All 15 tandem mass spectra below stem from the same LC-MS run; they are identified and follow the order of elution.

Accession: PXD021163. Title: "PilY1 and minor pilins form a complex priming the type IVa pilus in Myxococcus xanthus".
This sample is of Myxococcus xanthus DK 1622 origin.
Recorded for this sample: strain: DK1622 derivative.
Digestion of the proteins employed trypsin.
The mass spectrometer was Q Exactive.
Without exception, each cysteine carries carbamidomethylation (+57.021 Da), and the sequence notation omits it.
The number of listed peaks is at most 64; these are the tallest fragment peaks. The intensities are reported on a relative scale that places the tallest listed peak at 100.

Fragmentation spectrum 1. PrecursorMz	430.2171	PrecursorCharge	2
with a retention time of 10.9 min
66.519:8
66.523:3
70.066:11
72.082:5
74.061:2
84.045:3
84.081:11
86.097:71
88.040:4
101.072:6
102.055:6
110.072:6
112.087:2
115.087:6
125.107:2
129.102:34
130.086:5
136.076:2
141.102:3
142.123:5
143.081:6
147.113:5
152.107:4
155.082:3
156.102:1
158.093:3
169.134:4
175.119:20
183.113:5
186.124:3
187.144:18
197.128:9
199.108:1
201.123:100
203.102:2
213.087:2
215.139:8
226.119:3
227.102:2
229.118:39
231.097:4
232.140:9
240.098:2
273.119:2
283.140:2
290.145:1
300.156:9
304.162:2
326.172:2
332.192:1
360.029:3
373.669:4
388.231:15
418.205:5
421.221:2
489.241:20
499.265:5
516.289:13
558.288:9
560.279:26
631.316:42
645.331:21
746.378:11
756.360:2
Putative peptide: DLAAAQDR
Posterior probability: 0.99
Alternatives: none in contention
Formula: C34H58N12O14
Precursor error: +0.1 ppm
Protein match: Arginine--tRNA ligase (argS, Q1D785)
Peak labels:
84.045  imm. Q-NH3
86.097  imm. L/I
88.040  a1
101.072  imm. Q
112.087  imm. R-NH3
115.087  int. AA-CO
143.081  int. AA
158.093  y1-NH3
175.119  y1
201.123  a2
229.118  b2
273.119  y2-NH3
290.145  y2
300.156  b3
418.205  y3
489.241  y4
560.279  y5
631.316  y6
Another precursor seems to contribute: LTEQGVGR [z=2] - b2 215.139, y2 232.140, y4 388.231, y5 516.289, y6 645.331, y7 746.378

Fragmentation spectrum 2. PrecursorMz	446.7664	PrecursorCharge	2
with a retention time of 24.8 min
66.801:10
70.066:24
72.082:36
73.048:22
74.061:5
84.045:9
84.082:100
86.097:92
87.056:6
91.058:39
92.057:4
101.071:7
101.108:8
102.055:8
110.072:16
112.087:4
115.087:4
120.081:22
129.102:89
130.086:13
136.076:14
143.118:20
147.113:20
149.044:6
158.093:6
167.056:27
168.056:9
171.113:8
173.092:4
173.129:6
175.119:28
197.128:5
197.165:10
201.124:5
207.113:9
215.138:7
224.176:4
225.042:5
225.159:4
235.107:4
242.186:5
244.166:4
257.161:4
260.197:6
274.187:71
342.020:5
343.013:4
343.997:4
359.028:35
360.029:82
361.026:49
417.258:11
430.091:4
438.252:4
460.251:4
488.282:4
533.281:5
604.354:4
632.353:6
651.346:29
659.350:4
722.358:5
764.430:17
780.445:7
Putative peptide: KLYVDVR
Posterior probability: 0.99
Alternatives: none in contention
Formula: C41H69N11O11
Precursor error: +0.5 ppm
Protein match: TldD/PmbA family protein (MXAN_2690, Q1D8W6)
Peak labels:
72.082  imm. V
84.082  imm. K-NH3
86.097  imm. L/I
101.108  a1
112.087  imm. R-NH3
136.076  imm. Y
158.093  y1-NH3
175.119  y1
224.176  b2-H2O
225.159  b2-NH3
242.186  b2
257.161  y2-NH3
274.187  y2
438.252  precursor-NH3²⁺
488.282  y4
651.346  y5
764.430  y6

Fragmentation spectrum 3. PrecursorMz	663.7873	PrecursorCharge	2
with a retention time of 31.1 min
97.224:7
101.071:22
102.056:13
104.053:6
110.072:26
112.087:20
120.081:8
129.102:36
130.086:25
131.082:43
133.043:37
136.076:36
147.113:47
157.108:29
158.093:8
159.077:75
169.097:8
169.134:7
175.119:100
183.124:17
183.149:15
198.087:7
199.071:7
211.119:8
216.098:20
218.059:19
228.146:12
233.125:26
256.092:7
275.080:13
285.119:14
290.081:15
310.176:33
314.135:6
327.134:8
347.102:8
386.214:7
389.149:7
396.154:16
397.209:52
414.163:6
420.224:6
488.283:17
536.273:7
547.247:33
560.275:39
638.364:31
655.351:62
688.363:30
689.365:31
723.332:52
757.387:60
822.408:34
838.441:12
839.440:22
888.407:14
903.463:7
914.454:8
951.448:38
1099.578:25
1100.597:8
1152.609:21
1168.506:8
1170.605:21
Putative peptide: TGGCEVYYSYK
Posterior probability: 0.99
Alternatives: none in contention
Formula: C59H83N13O20S
Precursor error: +0.2 ppm
Protein match: Decarboxylase, pyridoxal-dependent (MXAN_2358, Q1D9U5)
Peak labels:
102.056  imm. E
129.102  y1-H2O
130.086  y1-NH3
131.082  a2
133.043  imm. C(cam)
136.076  imm. Y
147.113  y1
159.077  b2
198.087  b3-H2O
216.098  b3
275.080  int. GGC
310.176  y2
347.102  int. GCE
389.149  int. CEV
397.209  y3
560.275  y4
723.332  y5
822.408  y6
951.448  y7
1168.506  y9
Another precursor seems to contribute: RAPVVDAELAER [z=2] - y1 175.119, b2 228.146, y4 488.283, b6 638.364, y6 688.363, b8 838.441

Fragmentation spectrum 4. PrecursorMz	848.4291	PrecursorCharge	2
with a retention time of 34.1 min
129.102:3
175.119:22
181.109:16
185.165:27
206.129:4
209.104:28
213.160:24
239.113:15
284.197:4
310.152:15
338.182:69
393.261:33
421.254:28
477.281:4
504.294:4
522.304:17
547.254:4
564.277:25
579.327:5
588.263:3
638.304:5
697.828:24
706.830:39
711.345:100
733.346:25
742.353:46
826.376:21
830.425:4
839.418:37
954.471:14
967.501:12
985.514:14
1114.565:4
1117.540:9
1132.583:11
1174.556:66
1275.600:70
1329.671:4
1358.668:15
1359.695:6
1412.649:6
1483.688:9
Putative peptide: LVAHTGYKDFPEYR
Posterior probability: 0.99
Alternatives: none in contention
Formula: C79H114N20O22
Precursor error: +1.2 ppm
Protein match: Deoxyhypusine synthase family protein (MXAN_1678, Q1DBP3)
Peak labels:
175.119  y1
181.109  int. AH-CO
185.165  a2
209.104  int. AH
213.160  b2
239.113  int. HT
284.197  b3
310.152  int. AHT
338.182  y2
393.261  a4
421.254  b4
504.294  b5-H2O
522.304  b5
547.254  y4-NH3
564.277  y4
579.327  b6
638.304  y10²⁺
697.828  y11-H2O²⁺
706.830  y11²⁺
711.345  y5
733.346  y12-H2O²⁺
742.353  y12²⁺
826.376  y6
839.418  precursor-H2O²⁺
954.471  y7
967.501  b9-H2O
985.514  b9
1114.565  b10-H2O
1117.540  y8
1132.583  b10
1174.556  y9
1275.600  y10
1358.668  b12
1412.649  y11
1483.688  y12

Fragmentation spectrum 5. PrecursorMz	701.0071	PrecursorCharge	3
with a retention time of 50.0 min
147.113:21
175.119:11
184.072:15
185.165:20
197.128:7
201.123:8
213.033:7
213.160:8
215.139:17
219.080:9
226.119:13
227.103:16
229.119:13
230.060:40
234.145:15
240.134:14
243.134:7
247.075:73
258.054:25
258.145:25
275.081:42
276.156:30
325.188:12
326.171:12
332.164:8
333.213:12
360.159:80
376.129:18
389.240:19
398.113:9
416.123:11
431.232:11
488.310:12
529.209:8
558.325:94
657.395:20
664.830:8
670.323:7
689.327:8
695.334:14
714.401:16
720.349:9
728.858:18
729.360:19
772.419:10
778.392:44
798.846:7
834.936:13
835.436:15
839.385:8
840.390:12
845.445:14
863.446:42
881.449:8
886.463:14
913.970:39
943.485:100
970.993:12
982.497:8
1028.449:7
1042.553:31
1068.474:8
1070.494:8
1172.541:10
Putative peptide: CNTGLVQRPDDMPEVIEK
Posterior probability: 0.99
Alternatives: none in contention
Formula: C87H145N25O31S2
Precursor error: +0.7 ppm
Protein match: Adenylate kinase (adk, Q1D754)
Peak labels:
147.113  y1
258.054  b2-NH3
258.145  y2-H2O
275.081  b2
276.156  y2
326.171  int. PEV
376.129  b3
389.240  y3
416.123  b4-NH3
488.310  y4
529.209  b5-NH3
664.830  y11²⁺
695.334  precursor-NH3³⁺
714.401  y6
720.349  y12-NH3²⁺
728.858  y12²⁺
729.360  y12²⁺ isotope
778.392  y13²⁺
798.846  b14-NH3²⁺
834.936  y14²⁺
835.436  y14²⁺ isotope
845.445  y7
863.446  y15²⁺
913.970  y16²⁺
970.993  y17²⁺
1172.541  y10
Another precursor seems to contribute: MDLVGNDVPQVSK [z=2] - y2 234.145, b2 247.075, y3 333.213, b3 360.159, y5 558.325, y6 657.395, y7 772.419, y8 886.463, y9 943.485, y10 1042.553

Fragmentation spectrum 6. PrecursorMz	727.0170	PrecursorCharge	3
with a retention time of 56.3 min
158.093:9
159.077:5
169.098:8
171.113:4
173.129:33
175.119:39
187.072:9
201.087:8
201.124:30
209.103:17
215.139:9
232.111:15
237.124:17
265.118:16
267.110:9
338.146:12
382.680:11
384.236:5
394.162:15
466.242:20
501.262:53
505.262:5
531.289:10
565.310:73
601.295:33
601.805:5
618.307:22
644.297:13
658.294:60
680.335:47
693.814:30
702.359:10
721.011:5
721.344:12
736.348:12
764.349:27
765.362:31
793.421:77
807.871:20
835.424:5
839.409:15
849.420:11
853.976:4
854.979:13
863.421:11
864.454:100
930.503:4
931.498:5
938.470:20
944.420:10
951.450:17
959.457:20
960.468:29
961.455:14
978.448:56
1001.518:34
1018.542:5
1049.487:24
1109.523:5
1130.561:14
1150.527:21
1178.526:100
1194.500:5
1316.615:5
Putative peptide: RGGICGYVDAEHALDVGYAR
Posterior probability: 0.99
Alternatives: none in contention
Formula: C93H143N29O30S
Precursor error: +0.7 ppm
Peak labels:
158.093  y1-NH3
159.077  int. DA-CO
171.113  int. GI
175.119  y1
187.072  int. DA
201.087  int. AE
209.103  int. HA
267.110  int. EH
338.146  int. AEH
382.680  b7²⁺
384.236  b4
466.242  y4
501.262  y9²⁺
565.310  y5
658.294  b12²⁺
680.335  y6
693.814  b13²⁺
721.011  precursor-H2O³⁺
721.344  precursor-NH3³⁺
764.349  b7
793.421  y7
807.871  b15²⁺
835.424  a8
863.421  b8
864.454  y8
978.448  b9
1001.518  y9
1049.487  b10
1130.561  y10
1150.527  a11
1178.526  b11
1316.615  y12

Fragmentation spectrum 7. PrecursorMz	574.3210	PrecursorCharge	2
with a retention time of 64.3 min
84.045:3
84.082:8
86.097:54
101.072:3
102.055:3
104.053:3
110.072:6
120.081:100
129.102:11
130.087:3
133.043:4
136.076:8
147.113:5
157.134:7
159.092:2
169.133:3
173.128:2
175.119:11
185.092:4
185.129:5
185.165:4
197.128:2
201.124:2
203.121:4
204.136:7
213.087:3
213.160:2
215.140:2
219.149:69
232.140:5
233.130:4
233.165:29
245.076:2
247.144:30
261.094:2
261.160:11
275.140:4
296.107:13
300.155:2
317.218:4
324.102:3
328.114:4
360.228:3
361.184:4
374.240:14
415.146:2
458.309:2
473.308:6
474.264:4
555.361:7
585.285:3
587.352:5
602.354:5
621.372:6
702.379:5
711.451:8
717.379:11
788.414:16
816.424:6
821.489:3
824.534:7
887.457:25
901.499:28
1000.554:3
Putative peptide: FVLADEVGLGK
Posterior probability: 0.99
Alternatives: none in contention
Formula: C53H86N12O16
Precursor error: -0.9 ppm
Protein match: RNA polymerase-associated protein RapA (MXAN_0737, Q1DEC0)
Peak labels:
84.045  imm. E-H2O
84.082  imm. K-NH3
86.097  imm. L/I
102.055  imm. E
120.081  imm. F
129.102  y1-H2O
130.087  y1-NH3
147.113  y1
157.134  int. LA-CO
185.129  int. LA
185.165  int. VL-CO
204.136  y2
213.160  int. VL
219.149  a2
245.076  int. DE
247.144  b2
300.155  int. LAD
317.218  y3
360.228  b3
374.240  y4
473.308  y5
602.354  y6
717.379  y7
788.414  y8
901.499  y9

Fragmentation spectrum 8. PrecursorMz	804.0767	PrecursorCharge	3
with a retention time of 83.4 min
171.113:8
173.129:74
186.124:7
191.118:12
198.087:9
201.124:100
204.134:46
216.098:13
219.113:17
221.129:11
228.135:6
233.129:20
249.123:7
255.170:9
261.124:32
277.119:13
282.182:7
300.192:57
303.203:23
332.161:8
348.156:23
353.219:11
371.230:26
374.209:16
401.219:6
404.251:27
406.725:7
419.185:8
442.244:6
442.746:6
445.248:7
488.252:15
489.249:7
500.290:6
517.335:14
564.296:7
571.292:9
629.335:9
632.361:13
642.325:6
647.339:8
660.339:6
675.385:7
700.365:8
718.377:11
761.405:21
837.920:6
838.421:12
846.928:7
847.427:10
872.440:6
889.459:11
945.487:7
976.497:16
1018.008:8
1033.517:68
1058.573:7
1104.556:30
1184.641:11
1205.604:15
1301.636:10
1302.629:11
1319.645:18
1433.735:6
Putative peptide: SLVAFEAPYINTAGSQEDLTVGK
Posterior probability: 0.99
Alternatives: none in contention
Formula: C107H168N26O37
Precursor error: +0.8 ppm
Protein match: Group II decarboxylase family protein (MXAN_5012, Q1D2F6)
Peak labels:
171.113  int. VA
173.129  a2
186.124  y2-H2O
191.118  int. AF-CO
198.087  int. NT-H2O
201.124  b2
204.134  y2
216.098  int. NT
219.113  int. AF
228.135  int. IN
233.129  int. PY-CO
249.123  int. FE-CO
261.124  int. PY
277.119  int. FE
282.182  b3-H2O
300.192  b3
303.203  y3
332.161  int. APY
348.156  int. AFE
353.219  b4-H2O
371.230  b4
374.209  int. PYI
404.251  y4
445.248  int. APYI
488.252  int. PYIN
500.290  b5-H2O
517.335  y5
629.335  b6-H2O
632.361  y6
647.339  b6
660.339  int. PYINTA
700.365  b7-H2O
718.377  b7
761.405  y7
837.920  y16-H2O²⁺
838.421  y16-NH3²⁺
846.928  y16²⁺
847.427  y16²⁺ isotope
872.440  y8-NH3
889.459  y8
976.497  y9
1033.517  y10
1104.556  y11
1205.604  precursor²⁺
1301.636  y13-H2O
1302.629  y13-NH3
1319.645  y13

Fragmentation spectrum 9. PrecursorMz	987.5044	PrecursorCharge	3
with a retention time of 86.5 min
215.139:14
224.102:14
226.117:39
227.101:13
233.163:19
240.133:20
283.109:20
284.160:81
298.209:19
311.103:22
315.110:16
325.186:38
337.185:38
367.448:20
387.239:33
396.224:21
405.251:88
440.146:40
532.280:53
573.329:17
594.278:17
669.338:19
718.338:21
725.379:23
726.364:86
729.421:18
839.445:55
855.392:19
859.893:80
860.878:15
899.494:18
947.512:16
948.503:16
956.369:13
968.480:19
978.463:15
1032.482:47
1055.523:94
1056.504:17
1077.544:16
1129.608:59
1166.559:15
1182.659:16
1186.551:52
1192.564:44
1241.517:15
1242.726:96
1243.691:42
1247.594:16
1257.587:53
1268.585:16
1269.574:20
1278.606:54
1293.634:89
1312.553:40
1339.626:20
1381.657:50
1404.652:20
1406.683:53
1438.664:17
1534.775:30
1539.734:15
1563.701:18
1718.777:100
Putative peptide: KYLPQVASLELPGCFAMSELGHGSNVR
Posterior probability: 0.90
Alternatives: none in contention
Formula: C130H206N36O39S2
Precursor error: +7.7 ppm
Protein match: acyl-CoA oxidase (MXAN_6432, Q1CYG7)
Peak labels:
226.117  int. PQ
315.110  int. PGC
325.186  int. PQV
387.239  b3-H2O
396.224  int. PQVA
405.251  b3
532.280  y5
669.338  y6
726.364  y7
729.421  b6
839.445  y8
859.893  y16²⁺
968.480  y9
1055.523  y10
1129.608  b10
1186.551  y11
1242.726  b11
1257.587  y12
1278.606  y24²⁺
1404.652  y13
1718.777  y16

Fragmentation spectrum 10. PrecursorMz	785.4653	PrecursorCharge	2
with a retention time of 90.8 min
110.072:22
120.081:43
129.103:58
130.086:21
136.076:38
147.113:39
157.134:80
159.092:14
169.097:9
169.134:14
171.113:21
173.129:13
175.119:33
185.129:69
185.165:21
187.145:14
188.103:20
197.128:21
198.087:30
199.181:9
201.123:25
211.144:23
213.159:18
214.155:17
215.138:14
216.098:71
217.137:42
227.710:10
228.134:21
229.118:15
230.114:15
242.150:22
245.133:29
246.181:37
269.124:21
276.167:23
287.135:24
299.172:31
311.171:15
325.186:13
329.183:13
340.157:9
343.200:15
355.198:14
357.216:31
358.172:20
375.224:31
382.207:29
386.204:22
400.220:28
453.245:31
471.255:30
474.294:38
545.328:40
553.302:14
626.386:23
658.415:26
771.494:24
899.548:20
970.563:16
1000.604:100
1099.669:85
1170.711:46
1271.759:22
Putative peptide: ALNTAVTQLLAVEVK
Posterior probability: 0.99
Alternatives: none in contention
Formula: C70H124N18O22
Precursor error: +1.5 ppm
Protein match: HEAT repeat domain-containing protein (MXAN_7309, Q1CW01)
Peak labels:
129.103  y1-H2O
130.086  y1-NH3
147.113  y1
157.134  a2
171.113  int. AV
173.129  int. VT-CO
185.129  b2
188.103  int. NT-CO
198.087  int. NT-H2O
201.123  int. VT
214.155  int. QL-CO
216.098  int. NT
228.134  int. LN
229.118  int. VE
230.114  int. TQ
242.150  int. QL
246.181  y2
269.124  int. NTA-H2O
287.135  int. NTA
299.172  b3
311.171  int. LNT-H2O
325.186  int. TQL-H2O
329.183  int. LNT
343.200  int. TQL
357.216  y3-H2O
375.224  y3
382.207  b4-H2O
386.204  int. NTAV
400.220  b4
453.245  b5-H2O
471.255  b5
474.294  y4
545.328  y5
553.302  b6-NH3
658.415  y6
771.494  y7
899.548  y8
1000.604  y9
1099.669  y10
1170.711  y11
1271.759  y12

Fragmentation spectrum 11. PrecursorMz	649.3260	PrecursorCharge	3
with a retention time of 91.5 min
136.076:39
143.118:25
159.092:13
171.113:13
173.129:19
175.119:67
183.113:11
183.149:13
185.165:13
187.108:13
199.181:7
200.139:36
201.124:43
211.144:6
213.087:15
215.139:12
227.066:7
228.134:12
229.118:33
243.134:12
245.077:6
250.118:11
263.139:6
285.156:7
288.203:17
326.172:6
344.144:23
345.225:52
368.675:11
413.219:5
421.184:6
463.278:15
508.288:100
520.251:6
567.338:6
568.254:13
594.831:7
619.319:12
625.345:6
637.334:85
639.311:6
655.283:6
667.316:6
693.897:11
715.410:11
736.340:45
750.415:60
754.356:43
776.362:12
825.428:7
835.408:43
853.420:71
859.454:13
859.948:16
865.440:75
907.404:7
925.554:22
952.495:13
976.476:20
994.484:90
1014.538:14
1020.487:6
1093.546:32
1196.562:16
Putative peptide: VPHDAFSVVEDLEYGIR
Posterior probability: 0.99
Alternatives: none in contention
Formula: C88H132N22O28
Precursor error: -1.0 ppm
Protein match: Glycosyl transferase, group 2 family protein (MXAN_7422, Q1CVP5)
Peak labels:
136.076  imm. Y
143.118  int. GI-CO
171.113  int. GI
175.119  y1
187.108  int. SV
201.124  int. VE-CO
215.139  int. LE-CO
227.066  int. ED-H2O
229.118  int. VE
243.134  int. LE
245.077  int. ED
288.203  y2
344.144  int. VED
345.225  y3
368.675  b7-H2O²⁺
421.184  int. PHDA
508.288  y4
520.251  b5
568.254  int. PHDAF
619.319  y5-H2O
637.334  y5
655.283  int. PHDAFS
667.316  b6
736.340  b7-H2O
750.415  y6
754.356  b7
825.428  a8
835.408  b8-H2O
853.420  b8
865.440  y7
952.495  b9
976.476  y8-H2O
994.484  y8
1093.546  y9
1196.562  b11
Another precursor seems to contribute: KVSSMQDMIPLLEQVAR [z=3] - y6 715.410, b7 776.362, b8 907.404, b9 1020.487

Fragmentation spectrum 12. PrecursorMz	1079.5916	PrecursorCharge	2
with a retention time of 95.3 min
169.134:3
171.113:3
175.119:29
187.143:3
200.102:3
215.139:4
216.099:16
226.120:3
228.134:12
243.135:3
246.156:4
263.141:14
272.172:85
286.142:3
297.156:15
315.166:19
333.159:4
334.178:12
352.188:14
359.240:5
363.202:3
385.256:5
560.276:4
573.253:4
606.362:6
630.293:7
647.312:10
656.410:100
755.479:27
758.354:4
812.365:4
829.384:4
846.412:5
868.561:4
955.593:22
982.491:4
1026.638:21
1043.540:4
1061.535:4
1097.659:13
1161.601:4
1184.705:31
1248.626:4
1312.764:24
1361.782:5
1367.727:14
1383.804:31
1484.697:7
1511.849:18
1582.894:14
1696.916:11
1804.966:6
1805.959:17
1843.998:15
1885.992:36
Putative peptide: NTVFNAQAQSAASLVPSLLAR
Posterior probability: 0.90
Alternatives: none in contention
Formula: C94H156N28O30
Precursor error: +6.7 ppm
Protein match: Peptidase, U32 family (MXAN_5839, Q1D047)
Peak labels:
175.119  y1
200.102  int. AQ
216.099  b2
246.156  y2
297.156  b3-H2O
315.166  b3
359.240  y3
630.293  b6-NH3
647.312  b6
656.410  y6
755.479  y7
758.354  b7-NH3
829.384  b8-NH3
846.412  b8
868.561  y8
955.593  y9
1026.638  y10
1097.659  y11
1184.705  y12
1312.764  y13
1383.804  y14
1511.849  y15
1582.894  y16
1696.916  y17
1843.998  y18

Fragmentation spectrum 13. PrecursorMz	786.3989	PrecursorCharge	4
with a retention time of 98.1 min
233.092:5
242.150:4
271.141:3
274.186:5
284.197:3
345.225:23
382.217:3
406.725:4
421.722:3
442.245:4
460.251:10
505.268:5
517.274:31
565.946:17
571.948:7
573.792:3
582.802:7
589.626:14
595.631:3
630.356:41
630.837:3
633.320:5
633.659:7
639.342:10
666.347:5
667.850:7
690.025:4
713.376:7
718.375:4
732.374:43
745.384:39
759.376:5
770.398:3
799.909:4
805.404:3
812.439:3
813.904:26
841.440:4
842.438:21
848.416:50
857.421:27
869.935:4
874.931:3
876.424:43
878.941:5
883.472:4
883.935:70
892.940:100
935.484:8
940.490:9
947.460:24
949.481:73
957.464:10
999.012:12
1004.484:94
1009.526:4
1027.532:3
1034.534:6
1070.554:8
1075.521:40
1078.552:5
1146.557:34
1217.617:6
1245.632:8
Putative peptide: RGPAPSFVAGHSLGEYSALVAAGAMDLGDAVR
Posterior probability: 0.98
Alternatives: none in contention
Formula: C137H216N40O43S
Precursor error: -0.0 ppm
Protein match: Malonyl CoA-acyl carrier protein transacylase (fabD, Q1D340)
Peak labels:
242.150  int. VAA
271.141  int. AAGA
274.186  y2
284.197  int. ALV
345.225  y3
382.217  b4
406.725  b8²⁺
442.245  b9²⁺
460.251  y4
517.274  y5
571.948  b17³⁺
582.802  b12²⁺
595.631  b18³⁺
630.356  y6
633.320  b19³⁺
633.659  b19³⁺ isotope
639.342  b13²⁺
666.347  b20³⁺
667.850  b14²⁺
690.025  b21³⁺
713.376  b7
732.374  b15²⁺
745.384  y7
812.439  b8
813.904  b16²⁺
848.416  b17-H2O²⁺
857.421  b17²⁺
876.424  y8
883.472  b9
883.935  b18-H2O²⁺
892.940  b18²⁺
947.460  y9
949.481  b19²⁺
999.012  b20²⁺
1004.484  y10
1034.534  b21²⁺
1075.521  y11
1146.557  y12
1245.632  y13

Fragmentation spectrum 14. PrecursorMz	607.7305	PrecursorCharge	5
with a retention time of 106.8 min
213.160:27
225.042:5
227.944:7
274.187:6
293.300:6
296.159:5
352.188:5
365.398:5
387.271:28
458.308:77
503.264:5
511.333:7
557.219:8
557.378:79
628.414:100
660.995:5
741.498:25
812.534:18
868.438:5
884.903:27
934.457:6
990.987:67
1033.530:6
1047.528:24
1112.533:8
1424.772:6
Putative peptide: IVGETGGKDFIVAHPSAADDLEALAVAIVR
Posterior probability: 0.90
Alternatives: none in contention
Formula: C135H220N36O43
Precursor error: +0.9 ppm
Protein match: L-glutamate gamma-semialdehyde dehydrogenase (pruA, Q1CZZ5)
Peak labels:
213.160  b2
274.187  y2
387.271  y3
458.308  y4
557.219  int. PSAADD
557.378  y5
628.414  y6
660.995  b20³⁺
741.498  y7
812.534  y8
990.987  b20²⁺
1047.528  b21²⁺

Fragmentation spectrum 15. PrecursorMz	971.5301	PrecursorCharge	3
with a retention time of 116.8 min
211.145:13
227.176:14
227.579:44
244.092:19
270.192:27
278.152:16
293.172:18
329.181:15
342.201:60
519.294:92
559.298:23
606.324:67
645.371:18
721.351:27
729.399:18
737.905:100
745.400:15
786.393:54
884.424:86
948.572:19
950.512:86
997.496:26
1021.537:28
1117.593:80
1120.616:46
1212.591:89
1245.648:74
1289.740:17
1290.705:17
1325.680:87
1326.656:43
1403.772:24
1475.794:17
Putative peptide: RLPPIQSGVGNVANAIISQLYDSPFQK
Posterior probability: 0.90
Alternatives: none in contention
Formula: C131H210N36O39
Precursor error: +4.4 ppm
Protein match: Acetyl-CoA hydrolase/transferase family protein (MXAN_2285, Q1DA17)
Peak labels:
211.145  int. LP
227.176  int. II
270.192  b2
329.181  int. IQS
519.294  y4
606.324  y5
645.371  b13²⁺
721.351  y6
729.399  b15-NH3²⁺
737.905  b15²⁺
884.424  y7
948.572  b9
997.496  y8
1212.591  y10
1289.740  b13
1325.680  y11
1403.772  b14